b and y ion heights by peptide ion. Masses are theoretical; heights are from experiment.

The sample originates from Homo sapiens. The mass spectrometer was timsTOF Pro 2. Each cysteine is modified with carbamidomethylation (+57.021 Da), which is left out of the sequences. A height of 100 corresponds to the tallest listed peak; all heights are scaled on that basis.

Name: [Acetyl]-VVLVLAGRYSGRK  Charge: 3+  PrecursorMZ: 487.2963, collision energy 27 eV
412.230 48 y(7)(2+)
447.749 54 y(8)(2+)
504.291 50 y(9)(2+)
553.825 80 y(10)(2+)
610.331 13 y(5)
610.367 100 y(11)(2+)
659.901 96 y(12)(2+)

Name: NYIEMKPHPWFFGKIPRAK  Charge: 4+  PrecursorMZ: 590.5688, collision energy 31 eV
278.114 53 b(2)
356.745 66 y(6)(2+)
374.251 73 y(3)
385.256 73 y(7)(2+)
391.198 47 b(3)
458.790 64 y(8)(2+)
471.304 100 y(4)
555.774 70 b(9)(2+)
584.388 34 y(5)
648.813 82 b(10)(2+)
673.890 45 y(11)(2+)
712.483 41 y(6)
742.420 48 y(12)(2+)
769.504 55 y(7)
790.946 66 y(13)(2+)
795.882 23 b(12)(2+)
854.994 38 y(14)(2+)
888.440 58 b(14)(2+)
916.573 25 y(8)
920.514 38 y(15)(2+)
985.035 53 y(16)(2+)
1013.487 44 b(8)
1063.641 40 y(9)
1071.559 36 b(17)(2+)
1346.773 26 y(11)
1580.885 17 y(13)

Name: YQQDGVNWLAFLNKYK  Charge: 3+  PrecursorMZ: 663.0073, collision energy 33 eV
292.129 49 b(2)
310.176 65 y(2)
552.314 52 y(4)
591.837 37 y(9)(2+)
648.859 52 y(10)(2+)
665.398 38 y(5)
691.305 54 b(6)
784.417 15 y(13)(2+)
805.348 100 b(7)
812.466 46 y(6)
839.423 45 b(14)(2+)
848.446 50 y(14)(2+)
883.504 32 y(7)
912.476 42 y(15)(2+)
991.427 26 b(8)
996.588 64 y(8)
1175.548 22 b(10)
1182.667 51 y(9)
1296.710 34 y(10)
1322.616 5 b(11)
1452.800 6 y(12)

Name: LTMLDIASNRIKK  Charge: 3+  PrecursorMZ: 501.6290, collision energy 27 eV
215.139 32 b(2)
275.208 29 y(2)
346.180 24 b(3)
373.238 56 y(6)(2+)
408.756 30 y(7)(2+)
465.298 64 y(8)(2+)
522.812 87 y(9)(2+)
544.393 15 y(4)
579.354 74 y(10)(2+)
644.874 100 y(11)(2+)
658.436 28 y(5)
695.398 96 y(12)(2+)
745.468 18 y(6)
816.505 74 y(7)
929.589 12 y(8)
1044.616 23 y(9)
1115.588 39 b(10)
1157.700 19 y(10)

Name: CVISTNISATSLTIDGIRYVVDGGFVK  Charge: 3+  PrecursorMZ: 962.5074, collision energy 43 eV
260.106 100 b(2)
373.190 28 b(3)
393.250 13 y(3)
507.293 40 y(5)
622.320 16 y(6)
655.367 27 y(12)(2+)
675.313 22 b(6)
788.397 17 b(7)
875.429 30 b(8)
946.466 30 b(9)
970.528 46 y(18)(2+)
1049.563 30 y(20)(2+)
1106.105 30 y(21)(2+)
1163.126 33 y(22)(2+)
1213.650 36 y(23)(2+)
1257.166 32 y(24)(2+)
1309.726 23 y(12)
1313.708 68 y(25)(2+)

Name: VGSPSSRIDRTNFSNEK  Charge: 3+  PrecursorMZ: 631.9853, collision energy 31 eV
528.283 59 b(10)(2+)
752.879 52 b(14)(2+)
809.900 100 b(15)(2+)
825.913 57 y(14)(2+)
839.389 50 y(7)
869.429 39 y(15)(2+)
874.422 42 b(16)(2+)
897.940 47 y(16)(2+)
899.458 40 b(9)

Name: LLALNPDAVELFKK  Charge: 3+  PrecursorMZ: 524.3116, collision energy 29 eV
422.276 89 y(3)
637.361 89 y(11)(2+)
664.403 37 y(5)
672.880 56 y(12)(2+)
808.456 77 b(8)
834.508 49 y(7)
949.535 68 y(8)
1046.588 100 y(9)
1160.631 45 y(10)

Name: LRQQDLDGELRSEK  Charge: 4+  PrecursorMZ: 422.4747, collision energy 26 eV
270.192 43 b(2)
316.690 56 y(5)(2+)
363.187 22 y(3)
381.211 4 y(6)(2+)
398.251 24 b(3)
409.722 33 y(7)(2+)
467.235 44 y(8)(2+)
519.289 44 y(4)
523.777 49 y(9)(2+)
526.310 35 b(4)
528.259 33 b(9)(2+)
581.291 47 y(10)(2+)
632.373 69 y(5)
641.337 59 b(5)
754.421 49 b(6)
818.437 44 y(7)
869.448 36 b(7)
933.464 100 y(8)

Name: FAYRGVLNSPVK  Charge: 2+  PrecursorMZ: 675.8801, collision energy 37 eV
343.234 39 y(3)
430.266 58 y(4)
538.277 26 b(4)
544.309 15 y(5)
595.299 28 b(5)
657.393 23 y(6)
694.367 63 b(6)
807.451 100 b(7)
813.483 16 y(8)
921.494 53 b(8)
1008.526 76 b(9)
1203.684 5 y(11)
1204.647 41 b(11)

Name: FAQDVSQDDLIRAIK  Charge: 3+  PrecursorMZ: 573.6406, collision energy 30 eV
331.234 75 y(3)
347.171 46 b(3)
357.255 59 y(6)(2+)
462.198 44 b(4)
472.282 73 y(8)(2+)
487.335 56 y(4)
536.311 35 y(9)(2+)
561.267 44 b(5)
579.828 60 y(10)(2+)
600.419 40 y(5)
629.362 40 y(11)(2+)
686.875 98 y(12)(2+)
713.503 25 y(6)
750.904 63 y(13)(2+)
786.423 100 y(14)(2+)
786.904 34 b(14)(2+)
828.530 25 y(7)
943.557 64 y(8)
1071.616 22 y(9)
1158.648 26 y(10)
1257.716 11 y(11)
1372.743 22 y(12)